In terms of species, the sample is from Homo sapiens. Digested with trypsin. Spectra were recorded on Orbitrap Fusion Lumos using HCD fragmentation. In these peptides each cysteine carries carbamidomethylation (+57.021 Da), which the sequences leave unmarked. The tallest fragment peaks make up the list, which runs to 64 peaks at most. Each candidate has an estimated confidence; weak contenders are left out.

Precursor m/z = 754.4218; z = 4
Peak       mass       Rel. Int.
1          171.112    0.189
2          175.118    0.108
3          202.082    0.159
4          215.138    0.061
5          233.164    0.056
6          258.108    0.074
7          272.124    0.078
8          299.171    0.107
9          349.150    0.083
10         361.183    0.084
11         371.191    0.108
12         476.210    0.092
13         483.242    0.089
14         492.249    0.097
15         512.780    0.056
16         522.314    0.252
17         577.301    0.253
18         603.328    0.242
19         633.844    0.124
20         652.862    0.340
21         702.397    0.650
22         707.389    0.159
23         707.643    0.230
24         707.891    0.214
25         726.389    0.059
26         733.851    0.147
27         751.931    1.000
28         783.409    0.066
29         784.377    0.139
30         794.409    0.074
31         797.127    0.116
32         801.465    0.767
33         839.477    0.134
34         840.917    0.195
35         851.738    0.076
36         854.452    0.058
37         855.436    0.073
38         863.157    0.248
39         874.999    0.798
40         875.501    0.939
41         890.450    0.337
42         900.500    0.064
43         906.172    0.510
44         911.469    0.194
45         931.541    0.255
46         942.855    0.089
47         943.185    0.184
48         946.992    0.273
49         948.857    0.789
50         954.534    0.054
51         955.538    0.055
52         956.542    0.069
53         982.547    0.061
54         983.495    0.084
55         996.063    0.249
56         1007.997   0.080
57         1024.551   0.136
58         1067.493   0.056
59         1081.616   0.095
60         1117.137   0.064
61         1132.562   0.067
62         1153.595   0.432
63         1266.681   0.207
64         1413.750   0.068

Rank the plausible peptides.
AVQEAQRAGIEIFVVVVGRQVNEPHIR (prob. 99%)

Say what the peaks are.
b2 = 171.112, y1 = 175.118, QE internal = 258.108, b3 = 299.171, AGIE internal = 371.191, b10(2+) = 512.780, y4 = 522.314, b11(2+) = 577.301, y10(2+) = 603.328, b12(2+) = 633.844, y11(2+) = 652.862, y12(2+) = 702.397, y13(2+) = 751.931, b7 = 783.409, y14(2+) = 801.465, y22(3+) = 839.477, b8 = 854.452, y23(3+) = 863.157, y15(2+) = 874.999, y15(2+) M+1 = 875.501, y24(3+) = 906.172, b9 = 911.469, y16(2+) = 931.541, y25(3+) = 948.857, y17(2+) = 996.063, b10 = 1024.551, b11 = 1153.595, b12 = 1266.681, b13 = 1413.750